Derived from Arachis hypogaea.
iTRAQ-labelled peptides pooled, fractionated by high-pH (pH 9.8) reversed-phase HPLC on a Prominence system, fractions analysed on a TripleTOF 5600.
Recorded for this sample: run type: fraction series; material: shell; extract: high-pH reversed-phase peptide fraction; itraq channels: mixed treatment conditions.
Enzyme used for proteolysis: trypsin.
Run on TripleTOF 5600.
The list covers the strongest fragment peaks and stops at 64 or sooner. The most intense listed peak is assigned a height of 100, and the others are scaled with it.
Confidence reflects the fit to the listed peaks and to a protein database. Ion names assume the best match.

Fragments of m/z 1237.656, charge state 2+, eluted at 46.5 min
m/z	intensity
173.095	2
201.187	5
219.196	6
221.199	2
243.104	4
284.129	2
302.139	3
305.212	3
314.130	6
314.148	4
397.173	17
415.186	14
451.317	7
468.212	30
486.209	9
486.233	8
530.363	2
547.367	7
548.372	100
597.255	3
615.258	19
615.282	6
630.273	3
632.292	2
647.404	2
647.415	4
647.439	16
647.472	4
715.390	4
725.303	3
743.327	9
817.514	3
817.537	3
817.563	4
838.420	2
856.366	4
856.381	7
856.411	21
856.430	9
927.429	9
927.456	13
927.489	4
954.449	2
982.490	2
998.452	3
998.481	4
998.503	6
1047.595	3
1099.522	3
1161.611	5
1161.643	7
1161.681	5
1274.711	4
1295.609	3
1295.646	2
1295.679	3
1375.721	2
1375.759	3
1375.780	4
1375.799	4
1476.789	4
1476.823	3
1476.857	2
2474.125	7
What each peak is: 548.372 is y2 | 468.212 is b5-H2O | 856.411 is b8 | 615.258 is b6 | 397.173 is b4-H2O | 647.439 is y3 | 415.186 is b4 | 927.429 is b9 | 743.327 is b7 | 1161.643 is y8 | 451.317 is y1 | 314.130 is b3 | 998.481 is b10 | 1375.780 is y10 | 1274.711 is y9 | 597.255 is b6-H2O | 817.537 is y5 | 305.212 is intact tag | 1099.522 is b11 | 1476.823 is y11 | 1047.595 is y7 | 725.303 is b7-H2O | 530.363 is y2-H2O | 1295.646 is b13-H2O
Top hit: [Acetyl]-AEATAEQLAATTINDDGIVPK[iTRAQ8plex] (confidence 99%)
Molecular formula: C99[13C]7H176N27[15N]O39 | Intensity explained: 63% | Backbone bonds with an ion: 15 of 20 | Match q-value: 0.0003